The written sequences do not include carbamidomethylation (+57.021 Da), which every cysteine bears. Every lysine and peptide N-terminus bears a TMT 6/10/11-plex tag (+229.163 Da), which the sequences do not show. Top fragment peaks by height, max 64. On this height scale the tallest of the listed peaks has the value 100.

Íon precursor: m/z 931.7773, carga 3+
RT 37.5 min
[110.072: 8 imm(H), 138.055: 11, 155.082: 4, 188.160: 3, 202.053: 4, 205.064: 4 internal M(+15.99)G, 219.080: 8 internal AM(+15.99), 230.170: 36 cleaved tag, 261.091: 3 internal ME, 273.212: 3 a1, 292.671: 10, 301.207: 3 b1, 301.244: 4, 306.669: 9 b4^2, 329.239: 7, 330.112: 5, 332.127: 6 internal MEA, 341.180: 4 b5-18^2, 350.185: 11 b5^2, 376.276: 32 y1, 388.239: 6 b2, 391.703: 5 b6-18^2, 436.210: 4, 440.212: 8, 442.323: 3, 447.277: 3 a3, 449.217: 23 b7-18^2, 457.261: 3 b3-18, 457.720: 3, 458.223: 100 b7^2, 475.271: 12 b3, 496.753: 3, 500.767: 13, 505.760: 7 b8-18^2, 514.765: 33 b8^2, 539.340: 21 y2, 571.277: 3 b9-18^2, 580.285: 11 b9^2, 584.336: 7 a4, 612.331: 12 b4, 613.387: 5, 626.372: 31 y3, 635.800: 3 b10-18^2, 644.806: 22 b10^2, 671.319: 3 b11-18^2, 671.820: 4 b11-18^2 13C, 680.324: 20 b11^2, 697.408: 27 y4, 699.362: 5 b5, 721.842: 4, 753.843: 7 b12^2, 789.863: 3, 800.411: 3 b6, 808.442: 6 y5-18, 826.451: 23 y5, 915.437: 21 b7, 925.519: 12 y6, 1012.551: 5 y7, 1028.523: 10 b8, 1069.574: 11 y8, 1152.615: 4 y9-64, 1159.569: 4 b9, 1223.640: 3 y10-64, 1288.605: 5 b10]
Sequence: ASSHSTDLMEAM(+15.99)AM(+15.99)GSVEASYK
Posterior probability: 99%
Elemental formula: C110[13C]8H191N27[15N]2O42S3
Calculated mass: 2792.3073 Da
Precursor error: +1.0 ppm
Explained intensity: 87%
Bond coverage: 20 of 21
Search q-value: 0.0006
Protein: Isoform M1 of Pyruvate kinase PKM (Pkm, P52480-2)
Organism: Mus musculus
Precursor neutral mass: 2792.310 Da
Order taken from the database: A13-M14

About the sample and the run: This one is from Mus musculus. The sample: strain: C57BL/6 background; material: tibialis anterior muscle; health: mixed: healthy and Duchenne muscular dystrophy models; time: 16 weeks of age; multiplexed genotypes: wild type, mdx, mdx52 (3 mice each); fraction: IEF fraction 60. Digestion of the proteins employed trypsin. Data were collected with HCD fragmentation on Q Exactive.